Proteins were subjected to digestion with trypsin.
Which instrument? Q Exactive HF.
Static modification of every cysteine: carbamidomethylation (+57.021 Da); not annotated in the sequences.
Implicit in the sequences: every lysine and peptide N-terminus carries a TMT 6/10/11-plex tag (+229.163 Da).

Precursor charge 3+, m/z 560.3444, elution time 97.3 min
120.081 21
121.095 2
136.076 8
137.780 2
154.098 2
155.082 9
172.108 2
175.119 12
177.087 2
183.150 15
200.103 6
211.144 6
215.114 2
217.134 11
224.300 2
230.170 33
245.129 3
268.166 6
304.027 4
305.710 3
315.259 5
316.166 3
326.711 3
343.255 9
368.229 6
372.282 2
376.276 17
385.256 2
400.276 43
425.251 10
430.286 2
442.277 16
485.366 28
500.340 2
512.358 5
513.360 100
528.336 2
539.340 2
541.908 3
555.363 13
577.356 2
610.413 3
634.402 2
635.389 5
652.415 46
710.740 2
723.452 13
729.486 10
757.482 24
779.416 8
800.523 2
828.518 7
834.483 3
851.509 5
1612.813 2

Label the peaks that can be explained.
m/z 175.119: y(1)
m/z 385.256: y(3)
m/z 442.277: y(4)
m/z 555.363: y(5)
m/z 652.415: y(6)
m/z 326.711: y(6)++
m/z 723.452: y(7)
m/z 851.509: y(8)
m/z 343.255: b(1)
m/z 400.276: b(2)
m/z 513.360: b(3)
m/z 610.413: b(4)
m/z 757.482: b(5)
m/z 828.518: b(6)
m/z 368.229: y(3)-NH3
m/z 425.251: y(4)-NH3
m/z 635.389: y(6)-NH3
m/z 834.483: y(8)-NH3
m/z 315.259: a(1)
m/z 372.282: a(2)
m/z 485.366: a(3)
m/z 729.486: a(5)
m/z 800.523: a(6)
m/z 155.082: int. GP
m/z 172.108: int. AQ-CO
m/z 183.150: int. IP-CO
m/z 200.103: int. AQ
m/z 211.144: int. IP
m/z 217.134: int. PF-CO
m/z 245.129: int. PF
m/z 268.166: int. GIP
m/z 316.166: int. PFA
m/z 120.081: imm. F
m/z 230.170: tag ion

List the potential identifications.
LGIPFAQAPLGPLR
Assignment confidence: 0.99
Alternatives: none close

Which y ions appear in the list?
y1, y3, y4, y5, y6, y7 and y8.

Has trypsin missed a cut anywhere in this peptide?
No.

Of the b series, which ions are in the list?
b1, b2, b3, b4, b5 and b6.

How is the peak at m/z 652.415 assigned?
At m/z 652.415 the ion is y(6), which denotes the last 6 residues (PLGPLR), charge 1+.